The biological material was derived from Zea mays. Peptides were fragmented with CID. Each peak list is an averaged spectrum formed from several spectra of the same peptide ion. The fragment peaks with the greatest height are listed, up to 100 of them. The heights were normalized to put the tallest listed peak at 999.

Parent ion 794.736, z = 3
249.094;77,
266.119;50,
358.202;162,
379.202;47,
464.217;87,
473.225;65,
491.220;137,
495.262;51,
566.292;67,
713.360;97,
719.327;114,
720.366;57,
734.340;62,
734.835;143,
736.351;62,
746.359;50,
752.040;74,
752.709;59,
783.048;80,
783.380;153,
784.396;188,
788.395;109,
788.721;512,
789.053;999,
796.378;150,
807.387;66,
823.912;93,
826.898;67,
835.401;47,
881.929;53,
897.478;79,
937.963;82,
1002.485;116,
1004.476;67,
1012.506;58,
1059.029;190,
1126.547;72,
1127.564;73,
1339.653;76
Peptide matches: {"QHLEIDAHVGGVNDIAFAHPNK": "confident"}
Molecular formula: C105H160N32O32
Calculated monoisotopic mass: 2381.1876 Da
Intensity explained: 86%
Bond coverage: 15 of 21
Labelled peaks: 249.094 = b2-NH3 | 266.119 = b2 | 358.202 = y3 | 379.202 = b3 | 464.217 = b8-NH3^2 | 491.220 = b4-NH3 | 495.262 = y4 | 566.292 = y5 | 713.360 = y6 | 719.327 = b6-NH3 | 734.340 = b14-H2O^2 | 734.835 = b14-NH3^2 | 736.351 = b6 | 752.040 = y21^3 | 784.396 = y7 | 788.395 = y15^2 | 788.721 = precursor-H2O^3 | 789.053 = precursor-NH3^3 | 807.387 = b7 | 823.912 = y16^2 | 826.898 = b16-NH3^2 | 835.401 = b16^2 | 897.478 = y8 | 937.963 = y18^2 | 1002.485 = y19^2 | 1004.476 = b19-NH3^2 | 1012.506 = y9 | 1059.029 = y20^2 | 1126.547 = y10 | 1127.564 = y21^2 | 1339.653 = y13